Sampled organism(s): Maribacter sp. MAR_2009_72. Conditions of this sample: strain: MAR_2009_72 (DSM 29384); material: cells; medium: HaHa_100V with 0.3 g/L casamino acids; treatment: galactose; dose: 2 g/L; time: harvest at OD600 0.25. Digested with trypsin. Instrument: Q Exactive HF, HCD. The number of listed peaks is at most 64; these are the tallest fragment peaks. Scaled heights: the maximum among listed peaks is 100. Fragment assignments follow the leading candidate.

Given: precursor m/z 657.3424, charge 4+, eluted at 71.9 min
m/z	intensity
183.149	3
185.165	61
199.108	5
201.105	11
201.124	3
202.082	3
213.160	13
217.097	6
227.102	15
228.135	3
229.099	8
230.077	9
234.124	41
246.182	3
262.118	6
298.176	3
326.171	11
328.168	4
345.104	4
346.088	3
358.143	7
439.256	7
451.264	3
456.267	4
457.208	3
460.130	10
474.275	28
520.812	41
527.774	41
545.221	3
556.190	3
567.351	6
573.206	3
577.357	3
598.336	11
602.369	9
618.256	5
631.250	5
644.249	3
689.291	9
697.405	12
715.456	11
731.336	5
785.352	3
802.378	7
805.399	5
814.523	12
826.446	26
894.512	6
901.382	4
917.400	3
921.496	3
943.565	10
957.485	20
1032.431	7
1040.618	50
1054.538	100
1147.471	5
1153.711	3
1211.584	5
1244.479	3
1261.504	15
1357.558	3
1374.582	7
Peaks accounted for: 246.182: y(2) +VK, 474.275: y(4) +PM, 602.369: y(5) +K, 715.456: y(6) +L, 814.523: y(7) +V, 943.565: y(8) +E, 1040.618: y(9) +P, 520.812: y(9)++, 1153.711: y(10) +L, 577.357: y(10)++, 921.496: y(16)++, 805.399: y(21)+++, 213.160: b(2) +VI, 456.267: y(4)-H2O, 185.165: a(2), 326.171: DLP internal, 328.168: PMV internal, 345.104: NDD internal, 346.088: DDD internal, 439.256: LPEV internal, 460.130: NDDD internal, 567.351: PEVLK internal
Proposed sequence: VINDDDIAKEMNDLPEVLKPMVK
Probability: 90%
Modifications: none | Calculated monoisotopic mass: 2625.3394 Da | Precursor error: +0.4 ppm | Bond coverage: 10 of 22 | Protein match: ATP synthase subunit alpha (atpA, A0ABY0UWU8) | Protein positions: 311-333 | Neutral mass: 2625.340 Da | Order not fixed by the main ion series: V1-I2, N3-I7, A8-D13, P20-M21, V22-K23
Apparently also in the isolation window: NFPMEVFYLR, 2+, precursor 658.33. Ions: 262.118: b(2), 451.264: y(3), 598.336: y(4), 697.405: y(5), 826.446: y(6), 957.485: y(7), 1054.538: y(8)